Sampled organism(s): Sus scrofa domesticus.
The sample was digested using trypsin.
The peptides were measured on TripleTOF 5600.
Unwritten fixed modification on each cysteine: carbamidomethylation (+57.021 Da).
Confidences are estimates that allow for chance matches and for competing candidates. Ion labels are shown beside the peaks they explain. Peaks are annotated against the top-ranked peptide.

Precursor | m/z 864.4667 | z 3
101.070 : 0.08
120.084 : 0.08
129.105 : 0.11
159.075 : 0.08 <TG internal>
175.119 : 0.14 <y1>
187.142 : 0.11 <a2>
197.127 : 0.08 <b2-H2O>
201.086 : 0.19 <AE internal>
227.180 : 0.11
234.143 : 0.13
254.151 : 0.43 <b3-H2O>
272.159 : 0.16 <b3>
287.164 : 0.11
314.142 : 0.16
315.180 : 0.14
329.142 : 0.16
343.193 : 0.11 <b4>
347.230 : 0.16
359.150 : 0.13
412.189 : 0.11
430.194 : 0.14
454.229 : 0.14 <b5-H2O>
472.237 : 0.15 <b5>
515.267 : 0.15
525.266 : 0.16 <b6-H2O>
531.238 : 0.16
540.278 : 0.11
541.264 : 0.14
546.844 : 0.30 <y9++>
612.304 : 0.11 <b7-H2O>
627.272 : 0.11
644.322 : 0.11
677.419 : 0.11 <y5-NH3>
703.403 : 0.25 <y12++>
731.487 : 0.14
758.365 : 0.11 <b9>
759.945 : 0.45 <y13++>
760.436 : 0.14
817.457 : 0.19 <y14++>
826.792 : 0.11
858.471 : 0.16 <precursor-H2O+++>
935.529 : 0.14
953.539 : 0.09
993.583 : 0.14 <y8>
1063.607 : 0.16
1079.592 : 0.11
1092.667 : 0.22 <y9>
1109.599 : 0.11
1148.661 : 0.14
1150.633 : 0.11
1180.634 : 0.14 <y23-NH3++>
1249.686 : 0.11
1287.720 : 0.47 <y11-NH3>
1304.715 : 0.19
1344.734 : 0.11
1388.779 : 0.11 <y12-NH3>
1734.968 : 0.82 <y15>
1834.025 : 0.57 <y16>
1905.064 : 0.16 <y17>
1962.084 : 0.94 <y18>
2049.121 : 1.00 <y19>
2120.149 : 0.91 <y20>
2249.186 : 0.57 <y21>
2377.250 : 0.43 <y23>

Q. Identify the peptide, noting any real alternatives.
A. LTGAEASGAVTDITPDVAEVHLLRR [0.99]

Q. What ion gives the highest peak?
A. The ion observed at m/z 2049.121 is y19. It represents the last 19 residues (SGAVTDITPDVAEVHLLRR), charge 1+.

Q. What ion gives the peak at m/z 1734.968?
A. m/z 1734.968: y15, the last 15 residues (TDITPDVAEVHLLRR), charge 1+.